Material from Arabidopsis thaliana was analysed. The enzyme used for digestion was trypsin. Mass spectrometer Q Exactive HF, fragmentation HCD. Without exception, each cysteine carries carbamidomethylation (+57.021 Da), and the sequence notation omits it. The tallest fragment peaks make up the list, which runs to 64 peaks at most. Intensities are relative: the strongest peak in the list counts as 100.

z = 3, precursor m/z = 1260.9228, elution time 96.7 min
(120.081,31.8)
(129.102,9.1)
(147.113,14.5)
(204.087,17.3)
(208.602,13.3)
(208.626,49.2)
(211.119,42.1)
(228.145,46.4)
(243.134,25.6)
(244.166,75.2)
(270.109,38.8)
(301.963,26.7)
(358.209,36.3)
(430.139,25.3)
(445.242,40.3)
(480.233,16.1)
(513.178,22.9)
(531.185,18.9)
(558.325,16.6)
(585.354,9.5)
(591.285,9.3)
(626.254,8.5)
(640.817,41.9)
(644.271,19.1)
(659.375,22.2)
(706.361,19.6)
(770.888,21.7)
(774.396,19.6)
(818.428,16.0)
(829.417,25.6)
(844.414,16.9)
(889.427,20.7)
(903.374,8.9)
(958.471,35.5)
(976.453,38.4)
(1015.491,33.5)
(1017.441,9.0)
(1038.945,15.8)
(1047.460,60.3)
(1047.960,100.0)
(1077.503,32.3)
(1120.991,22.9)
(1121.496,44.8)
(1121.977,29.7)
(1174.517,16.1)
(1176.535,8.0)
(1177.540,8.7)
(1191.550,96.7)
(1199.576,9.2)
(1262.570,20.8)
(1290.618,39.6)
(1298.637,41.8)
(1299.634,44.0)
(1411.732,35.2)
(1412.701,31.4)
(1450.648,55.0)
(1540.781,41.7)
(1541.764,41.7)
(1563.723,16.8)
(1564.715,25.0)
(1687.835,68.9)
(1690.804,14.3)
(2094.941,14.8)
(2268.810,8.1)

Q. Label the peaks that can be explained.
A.
mz,ion
147.113,y1
244.166,y2
358.209,y3
445.242,y4
558.325,y5
659.375,y6
774.396,y7
889.427,y8
976.453,y9
1077.503,y10
1191.550,y11
1290.618,y12
1450.648,y13
1563.723,y14
1047.460,y19²⁺
1120.991,y20²⁺
228.145,b2
585.354,b5
829.417,b7
958.471,b8
1015.491,b9
1199.576,b11
1298.637,b12
1411.732,b13
706.361,b13²⁺
1540.781,b14
770.888,b14²⁺
1687.835,b15
844.414,b15²⁺
129.102,y1-H2O
1174.517,y11-NH3
1038.945,y19-NH3²⁺
211.119,b2-NH3
591.285,b11-H2O²⁺
640.817,b12-H2O²⁺
243.134,internal IE
270.109,internal PGD
430.139,internal PGDC
531.185,internal PGDCT
644.271,internal PGDCTI
120.081,immonium F
1047.960,y19²⁺+i
1121.496,y20²⁺+i
1299.634,b12+i
1564.715,y14+i

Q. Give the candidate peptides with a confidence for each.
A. ARPLFEDEGPSVIEFPGDCTICVNTSDDTLSNPK 99%

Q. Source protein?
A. Kinesin-like protein KIN-14A (KIN14A, Q9LX99), residues 149 to 182 (shared; other genes: 4).

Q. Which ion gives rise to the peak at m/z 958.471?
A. Assignment for m/z 958.471: b8, i.e. the first 8 residues (ARPLFEDE), charge 1+.

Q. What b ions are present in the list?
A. b2, b5, b7, b8, b9, b11, b12, b13, b14 and b15.

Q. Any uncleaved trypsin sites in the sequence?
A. The peptide contains none.